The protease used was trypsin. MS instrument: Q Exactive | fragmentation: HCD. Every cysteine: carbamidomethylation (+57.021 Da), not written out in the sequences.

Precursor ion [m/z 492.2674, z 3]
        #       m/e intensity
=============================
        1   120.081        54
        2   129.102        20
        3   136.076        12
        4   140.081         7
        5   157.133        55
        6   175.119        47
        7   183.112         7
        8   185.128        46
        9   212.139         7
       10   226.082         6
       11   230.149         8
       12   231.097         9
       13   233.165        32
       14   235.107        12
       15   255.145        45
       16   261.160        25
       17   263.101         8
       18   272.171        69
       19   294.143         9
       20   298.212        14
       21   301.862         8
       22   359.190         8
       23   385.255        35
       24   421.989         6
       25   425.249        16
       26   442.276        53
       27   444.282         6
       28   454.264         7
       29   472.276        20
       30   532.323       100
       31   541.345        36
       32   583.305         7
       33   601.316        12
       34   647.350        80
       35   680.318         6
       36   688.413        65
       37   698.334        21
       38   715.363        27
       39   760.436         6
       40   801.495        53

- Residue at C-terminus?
  Arginine, R.

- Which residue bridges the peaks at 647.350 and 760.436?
  A gap of 113.086 fits leucine or isoleucine (L/I), residue mass 113.084.

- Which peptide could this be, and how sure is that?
  KTEIENLDFIPR [firm]

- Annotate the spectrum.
  imm F	120.081
y1+	175.119
b2-H2O+	212.139
b2+	230.149
int. TE	231.097
int. FI-CO	233.165
int. DF-CO	235.107
y2-NH3+	255.145
int. FI	261.160
int. DF	263.101
y2+	272.171
b3+	359.190
y3+	385.255
a4+	444.282
b4-H2O+	454.264
b4+	472.276
y4+	532.323
b5-H2O+	583.305
b5+	601.316
y5+	647.350
b6-NH3+	698.334
b6+	715.363
y6+	760.436

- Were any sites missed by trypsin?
  1: after K1.

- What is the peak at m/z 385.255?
  Ion y3+ is the peak at m/z 385.255: the last 3 residues (IPR), charge 1+.